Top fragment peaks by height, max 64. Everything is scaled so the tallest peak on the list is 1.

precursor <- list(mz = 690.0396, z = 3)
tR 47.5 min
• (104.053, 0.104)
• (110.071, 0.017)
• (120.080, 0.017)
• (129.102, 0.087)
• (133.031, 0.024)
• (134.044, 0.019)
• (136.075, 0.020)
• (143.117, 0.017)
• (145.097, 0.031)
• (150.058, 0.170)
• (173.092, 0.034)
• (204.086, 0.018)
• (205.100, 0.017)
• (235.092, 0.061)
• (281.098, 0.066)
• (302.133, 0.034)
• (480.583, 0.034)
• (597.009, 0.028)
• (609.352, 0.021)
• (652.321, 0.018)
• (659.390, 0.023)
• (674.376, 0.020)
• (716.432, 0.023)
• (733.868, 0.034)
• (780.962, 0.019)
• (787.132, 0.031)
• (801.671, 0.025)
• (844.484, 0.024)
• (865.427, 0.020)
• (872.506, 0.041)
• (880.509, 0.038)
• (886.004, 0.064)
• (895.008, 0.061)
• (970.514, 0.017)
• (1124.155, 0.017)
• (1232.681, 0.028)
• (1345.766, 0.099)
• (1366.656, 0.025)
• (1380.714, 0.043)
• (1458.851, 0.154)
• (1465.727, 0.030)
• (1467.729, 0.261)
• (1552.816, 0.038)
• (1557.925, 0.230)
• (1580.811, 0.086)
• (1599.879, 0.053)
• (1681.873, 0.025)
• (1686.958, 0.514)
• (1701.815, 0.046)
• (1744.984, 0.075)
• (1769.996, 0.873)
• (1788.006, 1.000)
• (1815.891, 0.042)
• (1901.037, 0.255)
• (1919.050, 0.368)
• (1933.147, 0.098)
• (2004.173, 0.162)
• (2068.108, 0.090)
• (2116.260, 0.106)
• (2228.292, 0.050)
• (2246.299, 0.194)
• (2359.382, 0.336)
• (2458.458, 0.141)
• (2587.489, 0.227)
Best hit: AVNNTLRKPTHIIVETMM (confidence 0.90)
Mods: none
Molecular formula: C89H154N26O26S2
Error: +0.0 ppm
Share of listed intensity explained: 57%
Cleavages seen: 7 of 17
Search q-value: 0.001
Protein's organism: Bos taurus
Neutral mass: 2067.097 Da
Residues whose order the peaks leave open: A1-H11
Matched peaks:
150.06  y1
281.10  y2
1232.68  b11
1345.77  b12
1458.85  b13
1557.93  b14
1686.96  b15
1788.01  b16
1919.05  b17
1770.00  b16-H2O
1901.04  b17-H2O
143.12  a2
2068.11  precursor
104.05  imm(M)
110.07  imm(H)

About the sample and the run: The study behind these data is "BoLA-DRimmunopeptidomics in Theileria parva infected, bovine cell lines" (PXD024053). The sample comes from Bos taurus. The peptides were not produced by a protease digestion step.